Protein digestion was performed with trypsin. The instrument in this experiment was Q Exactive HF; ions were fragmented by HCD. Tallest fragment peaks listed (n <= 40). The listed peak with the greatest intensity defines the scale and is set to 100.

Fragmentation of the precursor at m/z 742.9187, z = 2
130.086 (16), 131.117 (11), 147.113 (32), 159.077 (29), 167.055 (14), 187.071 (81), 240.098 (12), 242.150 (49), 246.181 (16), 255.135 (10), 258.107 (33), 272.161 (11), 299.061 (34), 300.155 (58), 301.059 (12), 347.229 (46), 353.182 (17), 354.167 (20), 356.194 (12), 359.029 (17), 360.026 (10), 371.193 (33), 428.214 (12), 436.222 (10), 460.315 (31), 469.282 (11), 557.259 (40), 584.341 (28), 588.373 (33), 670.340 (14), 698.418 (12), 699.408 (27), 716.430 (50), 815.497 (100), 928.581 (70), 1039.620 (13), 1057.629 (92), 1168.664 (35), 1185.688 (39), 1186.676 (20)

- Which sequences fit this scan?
  DALQEIVQQLTVK, high

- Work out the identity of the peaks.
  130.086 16 y1-NH3
131.117 11 none
147.113 32 y1
159.077 29 a2
167.055 14 none
187.071 81 b2
240.098 12 QE-H2O internal
242.150 49 LQ internal
246.181 16 y2
255.135 10 none
258.107 33 QE internal
272.161 11 a3
299.061 34 none
300.155 58 b3
301.059 12 none
347.229 46 y3
353.182 17 LQE-H2O internal
354.167 20 none
356.194 12 VQQ internal
359.029 17 none
360.026 10 none
371.193 33 LQE internal
428.214 12 b4
436.222 10 none
460.315 31 y4
469.282 11 none
557.259 40 b5
584.341 28 y10-H2O²⁺
588.373 33 y5
670.340 14 b6
698.418 12 y6-H2O
699.408 27 y6-NH3
716.430 50 y6
815.497 100 y7
928.581 70 y8
1039.620 13 y9-H2O
1057.629 92 y9
1168.664 35 y10-NH3
1185.688 39 y10
1186.676 20 none

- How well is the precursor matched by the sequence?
  Against the calculated m/z of 742.9196, the error is -1.2 ppm.